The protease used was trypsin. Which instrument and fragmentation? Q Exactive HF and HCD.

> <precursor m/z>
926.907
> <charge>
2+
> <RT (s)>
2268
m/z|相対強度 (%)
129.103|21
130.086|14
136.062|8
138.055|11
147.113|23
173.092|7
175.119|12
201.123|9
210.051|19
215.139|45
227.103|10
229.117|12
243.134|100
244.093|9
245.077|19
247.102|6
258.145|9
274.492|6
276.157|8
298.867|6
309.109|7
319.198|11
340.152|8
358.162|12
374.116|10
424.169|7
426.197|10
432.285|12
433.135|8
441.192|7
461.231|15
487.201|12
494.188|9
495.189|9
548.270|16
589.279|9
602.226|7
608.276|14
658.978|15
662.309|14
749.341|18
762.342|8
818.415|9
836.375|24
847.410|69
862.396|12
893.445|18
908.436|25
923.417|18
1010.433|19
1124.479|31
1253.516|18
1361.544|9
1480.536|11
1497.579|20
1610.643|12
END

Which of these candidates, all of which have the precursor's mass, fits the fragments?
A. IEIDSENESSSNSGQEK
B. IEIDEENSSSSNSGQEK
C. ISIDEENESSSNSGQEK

IEIDEENSSSSNSGQEK (B). Matched b and y ions: 10 for A, 13 for B and 9 for C.

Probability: 0.99
Fragment assignments: b2 = 243.134, a2 = 215.139, y11 = 1124.479, y8 = 836.375, y1 = 147.113, y1-18 = 129.103, y14 = 1497.579, y10 = 1010.433, DE internal = 245.077, y9 = 923.417, y12 = 1253.516, y7 = 749.341, y5 = 548.270, y4 = 461.231, y6 = 662.309, y1-17 = 130.086, ID internal = 229.117, EID internal = 358.162, EIDE internal = 487.201, DEE internal = 374.116, EN internal = 244.093, ID-28 internal = 201.123, y2-18 = 258.145, y2 = 276.157, EID-18 internal = 340.152